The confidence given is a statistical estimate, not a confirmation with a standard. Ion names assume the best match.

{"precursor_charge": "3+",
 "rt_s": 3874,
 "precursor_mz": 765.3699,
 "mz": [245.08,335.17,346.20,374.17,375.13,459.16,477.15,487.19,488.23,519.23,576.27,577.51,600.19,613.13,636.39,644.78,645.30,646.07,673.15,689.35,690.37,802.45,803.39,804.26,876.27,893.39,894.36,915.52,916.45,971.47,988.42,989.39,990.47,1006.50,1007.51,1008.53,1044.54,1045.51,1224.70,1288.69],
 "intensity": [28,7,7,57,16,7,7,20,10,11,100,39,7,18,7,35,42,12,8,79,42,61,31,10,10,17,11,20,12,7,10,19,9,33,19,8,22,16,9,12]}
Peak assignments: [(576.27, "y5"), (689.35, "y6"), (802.45, "y7"), (374.17, "y3-17"), (645.30, "y11^2"), (1006.50, "b10"), (1044.54, "y9"), (915.52, "y8"), (1007.51, "b10 M+1"), (989.39, "b10-17"), (893.39, "b9"), (1045.51, "y9 M+1"), (375.13, "y3-17 M+1"), (916.45, "y8 M+1"), (1288.69, "y11"), (519.23, "y4"), (894.36, "b9 M+1"), (988.42, "b10-18"), (876.27, "b9-17"), (990.47, "b10-17 M+1"), (335.17, "b3"), (459.16, "b5-18"), (971.47, "y18-18^2"), (477.15, "b5")]
What it could be:
1. YGNAATEGEIPM[Oxidation]ELLLGQSER - 0.99
PTMs: oxidation on M12
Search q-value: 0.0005
Stretches of unproven order: Y1-N3, T6-E9, P11-M12, Q18-R21

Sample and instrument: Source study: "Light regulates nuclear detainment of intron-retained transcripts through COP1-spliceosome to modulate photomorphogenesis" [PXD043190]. Origin (species): Arabidopsis thaliana. Conditions of this sample: genotype: DCS5 overexpression (YFP tag); treatment: immunoprecipitation bait DCS5 (YFP tag). Digest: trypsin. Fragment spectra were generated by HCD and measured on Orbitrap Fusion. Low-resolution MS/MS; allow 0.5 m/z on fragment masses.